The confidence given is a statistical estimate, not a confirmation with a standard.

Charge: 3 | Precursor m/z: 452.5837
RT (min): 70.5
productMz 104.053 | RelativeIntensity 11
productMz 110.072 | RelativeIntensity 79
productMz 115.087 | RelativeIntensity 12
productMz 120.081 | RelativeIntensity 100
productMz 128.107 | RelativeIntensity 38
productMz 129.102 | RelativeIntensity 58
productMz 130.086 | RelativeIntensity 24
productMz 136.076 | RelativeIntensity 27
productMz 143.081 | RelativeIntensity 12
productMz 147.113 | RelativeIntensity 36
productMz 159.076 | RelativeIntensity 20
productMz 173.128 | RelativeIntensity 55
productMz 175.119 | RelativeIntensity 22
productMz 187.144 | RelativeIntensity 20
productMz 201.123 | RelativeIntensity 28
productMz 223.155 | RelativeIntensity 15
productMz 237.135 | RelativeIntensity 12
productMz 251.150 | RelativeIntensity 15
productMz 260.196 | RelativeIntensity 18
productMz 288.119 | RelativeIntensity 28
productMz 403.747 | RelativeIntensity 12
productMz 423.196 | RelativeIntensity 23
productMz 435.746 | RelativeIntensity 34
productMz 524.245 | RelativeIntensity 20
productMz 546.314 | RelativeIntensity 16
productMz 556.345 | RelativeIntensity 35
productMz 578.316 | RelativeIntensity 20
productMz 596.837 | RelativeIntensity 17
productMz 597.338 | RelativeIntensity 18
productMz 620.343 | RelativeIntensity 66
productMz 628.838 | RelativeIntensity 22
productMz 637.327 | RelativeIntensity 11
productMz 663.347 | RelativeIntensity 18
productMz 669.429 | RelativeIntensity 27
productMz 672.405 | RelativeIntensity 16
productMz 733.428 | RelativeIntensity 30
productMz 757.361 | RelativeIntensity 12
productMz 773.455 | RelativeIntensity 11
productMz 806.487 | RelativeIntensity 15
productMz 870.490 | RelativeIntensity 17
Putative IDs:
#1 VTGEVHIGGVM[+15.9949]LK (99%)
Molecular formula: C59H102N16O18S
Calculated monoisotopic mass: 1354.7279 Da
Bonds covered: 7 of 12
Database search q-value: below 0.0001
Observed mass: 1354.729 Da
Order taken from the database: G3-V5, G8-M11
Ion assignments:
  104.053 imm. M
  110.072 imm. H
  129.102 y_1-H2O
  130.086 y_1-NH3
  147.113 y_1
  159.076 int TG
  173.128 a_2
  201.123 b_2
  223.155 int HI-CO
  237.135 int VH
  251.150 int HI
  260.196 y_2
  288.119 int TGE
  403.747 y_8-CH4SO 2+
  423.196 int GEVH
  435.746 y_8 2+
  546.314 y_11-CH4SO 2+
  556.345 y_6-CH4SO
  578.316 y_11 2+
  596.837 y_12-CH4SO 2+
  597.338 y_12-CH4SO 2+ iso1
  620.343 y_6
  628.838 y_12 2+
  669.429 y_7-CH4SO
  733.428 y_7
  806.487 y_8-CH4SO
  870.490 y_8

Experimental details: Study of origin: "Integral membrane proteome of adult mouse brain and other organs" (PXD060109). Taxonomy: Mus musculus. Experimental condition: genotype: wild type; material: lung; extract: integral membrane fraction (carbonate-extracted); time: adult. The protease used was trypsin.